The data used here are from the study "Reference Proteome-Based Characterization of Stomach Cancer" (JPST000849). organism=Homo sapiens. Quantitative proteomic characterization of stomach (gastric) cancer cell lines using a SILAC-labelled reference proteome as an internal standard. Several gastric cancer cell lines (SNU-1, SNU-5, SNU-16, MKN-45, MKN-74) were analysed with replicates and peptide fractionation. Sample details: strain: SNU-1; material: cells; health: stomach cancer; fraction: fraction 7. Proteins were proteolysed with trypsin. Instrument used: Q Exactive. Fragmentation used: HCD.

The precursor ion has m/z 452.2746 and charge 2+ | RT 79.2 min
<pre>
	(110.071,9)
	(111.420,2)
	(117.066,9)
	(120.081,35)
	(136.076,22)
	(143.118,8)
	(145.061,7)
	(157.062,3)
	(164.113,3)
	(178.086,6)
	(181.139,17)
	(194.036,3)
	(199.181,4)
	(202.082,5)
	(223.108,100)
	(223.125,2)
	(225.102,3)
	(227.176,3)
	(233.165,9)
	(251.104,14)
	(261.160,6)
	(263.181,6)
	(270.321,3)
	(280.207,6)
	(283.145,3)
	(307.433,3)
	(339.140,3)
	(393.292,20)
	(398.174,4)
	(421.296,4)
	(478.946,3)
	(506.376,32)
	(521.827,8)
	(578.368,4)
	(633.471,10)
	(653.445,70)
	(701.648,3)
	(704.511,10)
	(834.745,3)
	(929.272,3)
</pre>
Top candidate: SYFLIVR(+6.02)
ID confidence: 99%
Chemical formula: C38[13C]6H68N10O10
Monoisotopic mass: 902.5321 Da
Precursor mass error: +2.8 ppm
Share of listed intensity explained: 75%
Cleavages seen: 5 of 6
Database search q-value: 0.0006
Taxon: Homo sapiens
Measured neutral mass: 902.535 Da
Stretches of unproven order: S1-Y2
Fragment matches: 223.108 a2 | 653.445 y5 | 120.081 Imm-F | 506.376 y4 | 136.076 Imm-Y | 393.292 y3 | 181.139 y1 | 251.104 b2 | 233.165 int FL-CO | 261.160 int FL | 263.181 y2-NH3 | 280.207 y2 | 398.174 b3 | 199.181 int LI-CO | 164.113 y1-NH3 | 227.176 int LI